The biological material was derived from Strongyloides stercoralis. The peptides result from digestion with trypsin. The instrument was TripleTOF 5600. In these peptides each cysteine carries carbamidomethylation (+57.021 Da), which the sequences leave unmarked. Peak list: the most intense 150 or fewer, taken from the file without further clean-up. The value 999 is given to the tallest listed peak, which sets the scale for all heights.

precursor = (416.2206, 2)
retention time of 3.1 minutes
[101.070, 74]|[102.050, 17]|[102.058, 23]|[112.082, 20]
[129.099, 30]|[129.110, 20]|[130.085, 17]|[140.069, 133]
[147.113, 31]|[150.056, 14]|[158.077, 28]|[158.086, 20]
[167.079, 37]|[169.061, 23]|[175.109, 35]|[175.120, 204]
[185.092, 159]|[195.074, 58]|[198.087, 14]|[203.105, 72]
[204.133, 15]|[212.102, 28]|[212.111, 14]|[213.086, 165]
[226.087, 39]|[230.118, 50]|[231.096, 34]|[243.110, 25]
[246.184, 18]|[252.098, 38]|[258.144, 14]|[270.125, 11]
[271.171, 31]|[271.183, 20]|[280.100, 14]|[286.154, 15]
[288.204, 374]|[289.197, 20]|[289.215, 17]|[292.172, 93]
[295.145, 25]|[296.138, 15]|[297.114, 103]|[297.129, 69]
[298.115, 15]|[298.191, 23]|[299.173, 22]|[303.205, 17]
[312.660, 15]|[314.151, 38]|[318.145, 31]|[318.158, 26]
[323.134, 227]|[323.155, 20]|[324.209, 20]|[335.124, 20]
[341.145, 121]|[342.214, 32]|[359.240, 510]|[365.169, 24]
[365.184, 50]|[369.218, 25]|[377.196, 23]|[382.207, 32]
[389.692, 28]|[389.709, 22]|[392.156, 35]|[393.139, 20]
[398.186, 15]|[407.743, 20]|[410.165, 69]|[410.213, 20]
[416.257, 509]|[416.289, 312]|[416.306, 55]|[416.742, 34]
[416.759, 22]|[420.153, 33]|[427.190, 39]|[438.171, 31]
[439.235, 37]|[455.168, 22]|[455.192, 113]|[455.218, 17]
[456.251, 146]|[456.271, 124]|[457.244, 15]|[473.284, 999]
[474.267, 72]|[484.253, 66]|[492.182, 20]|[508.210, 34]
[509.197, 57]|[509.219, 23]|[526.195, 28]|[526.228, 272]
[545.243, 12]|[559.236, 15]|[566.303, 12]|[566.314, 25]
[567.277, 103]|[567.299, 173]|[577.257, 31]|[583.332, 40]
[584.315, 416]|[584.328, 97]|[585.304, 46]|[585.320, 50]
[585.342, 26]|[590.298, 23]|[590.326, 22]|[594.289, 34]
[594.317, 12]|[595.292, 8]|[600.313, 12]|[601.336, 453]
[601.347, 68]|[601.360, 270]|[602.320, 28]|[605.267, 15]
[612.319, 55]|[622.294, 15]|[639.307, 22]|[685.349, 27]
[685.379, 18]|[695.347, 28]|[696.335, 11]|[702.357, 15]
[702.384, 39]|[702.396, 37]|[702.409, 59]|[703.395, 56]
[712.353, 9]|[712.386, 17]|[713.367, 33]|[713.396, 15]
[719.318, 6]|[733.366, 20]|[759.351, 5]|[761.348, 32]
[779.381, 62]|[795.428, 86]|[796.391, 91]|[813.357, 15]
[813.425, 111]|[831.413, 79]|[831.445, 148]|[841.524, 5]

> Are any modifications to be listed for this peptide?
No, there is none to report.

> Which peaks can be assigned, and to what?
175.120 y1 +R
288.204 y2 +L
359.240 y3 +A
473.284 y4 +N
601.347 y5 +Q
702.384 y6 +T
231.096 b2 +ET
342.214 y3-NH3
584.315 y5-NH3
213.086 b2-H2O
341.145 b3-H2O
455.192 b4-H2O
526.228 b5-H2O
639.307 b6-H2O
203.105 a2
243.110 int. QN
299.173 int. NAL
101.070 imm. Q
585.320 y5-NH3 M+1

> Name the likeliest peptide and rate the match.
ETQNALR - firm, 99%

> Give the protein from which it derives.
Paramyosin (A0A0K0DSA2), residues 794 to 800; the same sequence is also encoded elsewhere (other genes: 1).

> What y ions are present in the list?
y1, y2, y3, y4, y5 and y6.

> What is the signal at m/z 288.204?
mz=288.204; ion=y2; description=the last 2 residues (LR), charge 1+

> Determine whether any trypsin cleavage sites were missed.
No site was missed.